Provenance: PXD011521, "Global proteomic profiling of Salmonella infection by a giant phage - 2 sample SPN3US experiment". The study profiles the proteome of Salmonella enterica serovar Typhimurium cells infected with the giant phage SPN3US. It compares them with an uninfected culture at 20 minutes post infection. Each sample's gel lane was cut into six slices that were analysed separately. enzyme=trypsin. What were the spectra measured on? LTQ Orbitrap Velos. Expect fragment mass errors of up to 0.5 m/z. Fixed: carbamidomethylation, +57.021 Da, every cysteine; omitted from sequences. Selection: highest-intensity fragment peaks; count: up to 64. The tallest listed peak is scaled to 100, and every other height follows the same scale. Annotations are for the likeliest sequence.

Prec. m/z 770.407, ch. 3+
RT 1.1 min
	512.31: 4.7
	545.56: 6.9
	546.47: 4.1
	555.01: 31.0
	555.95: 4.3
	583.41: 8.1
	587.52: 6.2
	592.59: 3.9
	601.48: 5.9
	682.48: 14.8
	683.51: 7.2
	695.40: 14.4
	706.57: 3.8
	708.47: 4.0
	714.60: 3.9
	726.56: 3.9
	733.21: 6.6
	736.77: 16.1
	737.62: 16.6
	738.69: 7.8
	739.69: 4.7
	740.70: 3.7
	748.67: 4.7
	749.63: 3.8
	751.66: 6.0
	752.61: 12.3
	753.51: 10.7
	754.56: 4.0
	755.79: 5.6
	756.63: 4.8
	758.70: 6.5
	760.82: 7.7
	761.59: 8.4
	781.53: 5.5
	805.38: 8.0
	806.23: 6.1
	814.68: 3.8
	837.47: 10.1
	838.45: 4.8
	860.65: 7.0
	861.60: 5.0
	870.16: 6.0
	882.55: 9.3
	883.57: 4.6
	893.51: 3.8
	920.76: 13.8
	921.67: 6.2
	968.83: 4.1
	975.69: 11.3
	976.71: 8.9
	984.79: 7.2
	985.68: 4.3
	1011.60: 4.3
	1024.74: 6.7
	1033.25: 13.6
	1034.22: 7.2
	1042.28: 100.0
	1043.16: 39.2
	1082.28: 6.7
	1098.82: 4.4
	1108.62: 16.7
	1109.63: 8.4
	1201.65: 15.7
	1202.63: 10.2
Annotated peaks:
1042.28 → y_19^2
555.01 → y_10^2
1108.62 → y_10
736.77 → y_14^2
1201.65 → b_11
682.48 → y_6
695.40 → y_19^3
920.76 → y_17^2
1033.25 → y_19-18^2
975.69 → y_18-18^2
1202.63 → b_11 isotope
837.47 → b_7
882.55 → y_8
1109.63 → y_10 isotope
583.41 → y_5
805.38 → y_15^2 or b_15-18^2
683.51 → y_6 isotope
1024.74 → b_19^2
1082.28 → b_20^2
870.16 → y_16^2
601.48 → b_11^2
781.53 → y_7
838.45 → b_7 isotope
512.31 → y_4
883.57 → y_8 isotope
1011.60 → y_9
714.60 → b_13^2
Possible peptides:
#1 LIDQTEHPGPLPETVVAHLDK (confidence 0.99)
Modified residues: none; Elemental formula: C103H165N27O33; Matched intensity: 58%; Cleavages seen: 13 of 20; Neutral mass: 2308.199 Da; Order not shown by the fragments: D3-Q4, E6-H7, P8-L11, H18-L19